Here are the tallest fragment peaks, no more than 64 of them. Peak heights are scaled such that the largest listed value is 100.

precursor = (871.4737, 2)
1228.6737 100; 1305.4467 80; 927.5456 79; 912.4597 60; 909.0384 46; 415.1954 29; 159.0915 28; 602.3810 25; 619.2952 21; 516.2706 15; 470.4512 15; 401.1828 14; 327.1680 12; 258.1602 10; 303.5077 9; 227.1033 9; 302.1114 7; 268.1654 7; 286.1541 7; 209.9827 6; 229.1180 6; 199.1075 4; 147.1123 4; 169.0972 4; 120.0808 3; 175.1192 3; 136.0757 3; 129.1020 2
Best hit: LDWVVSDPEVSLLAAK, highly likely, 90%
Modified residues: none
Elemental formula: C80H128N18O25
Calculated mass: 1740.9298 Da
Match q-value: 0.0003
Precursor neutral mass: 1740.933 Da
Order taken from the database: L1-D2, V5-D7, P8-V10, S11-A15
Ions assigned:
129.1020 → y1-18
147.1123 → y1
159.0915 → W immonium
199.1075 → int PE-28
227.1033 → int PE
229.1180 → b2
258.1602 → int WV-28
286.1541 → int WV
302.1114 → int DW
401.1828 → int DWV
415.1954 → b3
602.3810 → y6
927.5456 → y9
1228.6737 → y12

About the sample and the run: Organism: Chlamydomonas reinhardtii. Cells disrupted with glass beads; membrane-enriched pellet solubilized in SDS/Laemmli, stacked in NuPAGE gel, in-gel trypsin digestion; nanoLC-MS/MS on a C18 column with 120-min gradient, Q Exactive HF, label-free. Sample conditions: material: cells, membrane-enriched pellet; treatment: control (UV-B blocked); time: 16 h; medium: High Salt Medium. Enzymatic digestion was performed using trypsin. What were the spectra measured on? Q Exactive HF.